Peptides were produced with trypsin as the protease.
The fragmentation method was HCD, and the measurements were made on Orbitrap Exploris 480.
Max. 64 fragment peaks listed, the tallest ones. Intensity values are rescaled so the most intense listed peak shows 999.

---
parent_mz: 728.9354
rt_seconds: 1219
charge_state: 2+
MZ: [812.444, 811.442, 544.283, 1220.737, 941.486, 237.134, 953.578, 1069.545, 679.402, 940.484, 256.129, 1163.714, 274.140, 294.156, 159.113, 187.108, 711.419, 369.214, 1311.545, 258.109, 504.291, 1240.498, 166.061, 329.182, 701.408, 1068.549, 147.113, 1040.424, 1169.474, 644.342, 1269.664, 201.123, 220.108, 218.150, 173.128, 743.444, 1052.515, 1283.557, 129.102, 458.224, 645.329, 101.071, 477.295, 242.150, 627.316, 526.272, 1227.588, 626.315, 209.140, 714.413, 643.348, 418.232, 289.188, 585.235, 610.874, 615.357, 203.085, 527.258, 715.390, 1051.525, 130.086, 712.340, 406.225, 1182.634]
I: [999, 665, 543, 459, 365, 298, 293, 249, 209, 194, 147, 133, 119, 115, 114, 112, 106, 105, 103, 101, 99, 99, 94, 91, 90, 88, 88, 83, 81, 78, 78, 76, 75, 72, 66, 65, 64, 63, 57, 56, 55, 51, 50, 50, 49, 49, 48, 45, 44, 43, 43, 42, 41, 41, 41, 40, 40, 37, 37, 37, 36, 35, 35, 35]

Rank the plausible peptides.
VHGPIPLPTRIEK
Confidence in the match: 99%

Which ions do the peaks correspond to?
129.102: y(1)-H2O, 130.086: y(1)-NH3, 147.113: y(1), 209.140: a(2), 237.134: b(2), 294.156: b(3), 477.295: y(8)^2+, 504.291: b(5), 610.874: y(11)^2+, 679.402: y(12)^2+, 743.444: y(6), 953.578: y(8), 1163.714: y(10), 1220.737: y(11)
Likely interfering peptide: SVSLQEPAVPQSGR (2+), giving 187.108: b(2), 274.140: b(3), 544.283: y(5), 643.348: y(6), 811.442: y(8), 940.484: y(9), 1068.549: y(10)